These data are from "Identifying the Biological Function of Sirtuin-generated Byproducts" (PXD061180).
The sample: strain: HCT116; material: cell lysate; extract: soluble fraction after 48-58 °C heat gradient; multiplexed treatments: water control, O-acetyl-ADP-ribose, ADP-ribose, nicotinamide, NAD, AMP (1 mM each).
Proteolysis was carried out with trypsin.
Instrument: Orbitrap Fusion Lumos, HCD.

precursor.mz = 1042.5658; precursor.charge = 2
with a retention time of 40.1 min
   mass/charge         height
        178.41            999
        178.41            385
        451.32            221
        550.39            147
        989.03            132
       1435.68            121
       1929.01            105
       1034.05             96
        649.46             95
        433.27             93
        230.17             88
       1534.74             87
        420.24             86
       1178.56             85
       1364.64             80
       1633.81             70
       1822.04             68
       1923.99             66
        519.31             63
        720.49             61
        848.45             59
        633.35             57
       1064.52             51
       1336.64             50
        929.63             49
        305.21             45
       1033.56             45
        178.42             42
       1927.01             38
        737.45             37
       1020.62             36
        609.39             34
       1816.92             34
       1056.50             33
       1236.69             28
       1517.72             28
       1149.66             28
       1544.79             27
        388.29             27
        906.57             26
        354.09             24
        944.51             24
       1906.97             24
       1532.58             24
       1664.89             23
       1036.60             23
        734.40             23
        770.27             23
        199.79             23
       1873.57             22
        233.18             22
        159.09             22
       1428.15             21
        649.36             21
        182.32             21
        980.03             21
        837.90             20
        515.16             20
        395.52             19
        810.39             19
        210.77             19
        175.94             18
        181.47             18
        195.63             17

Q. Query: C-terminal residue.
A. Lysine (K).

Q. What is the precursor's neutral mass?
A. Mass (neutral) 2083.117 Da, computed as (m/z − 1.00728) × 2.

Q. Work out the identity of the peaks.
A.
- y1, 451.32
- y2, 550.39
- y3, 649.46
- y4, 720.49
- y5, 906.57
- y6, 1020.62
- y7, 1149.66
- y8, 1236.69
- y12, 1664.89
- b1, 420.24
- b2, 519.31
- b3, 633.35
- b4, 734.40
- b5, 848.45
- b7, 1064.52
- b8, 1178.56
- b9, 1364.64
- b10, 1435.68
- b11, 1534.74
- b12, 1633.81
- b11-NH3, 1517.72
- a9, 1336.64
- prec-H2O²⁺, 1033.56
- prec-NH3²⁺, 1034.05
- Imm-W, 159.09
- cleaved tag, 305.21

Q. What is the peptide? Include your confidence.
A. [TMTpro]-DVNTNSENWAVVK[TMTpro]
ID confidence: 99%
Runners-up: none

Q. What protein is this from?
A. 3'-5' RNA helicase YTHDC2 (YTHDC2, Q9H6S0), residues 960 to 972.

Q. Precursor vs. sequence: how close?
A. Theoretical m/z = 1042.5670, thus error = -1.2 ppm.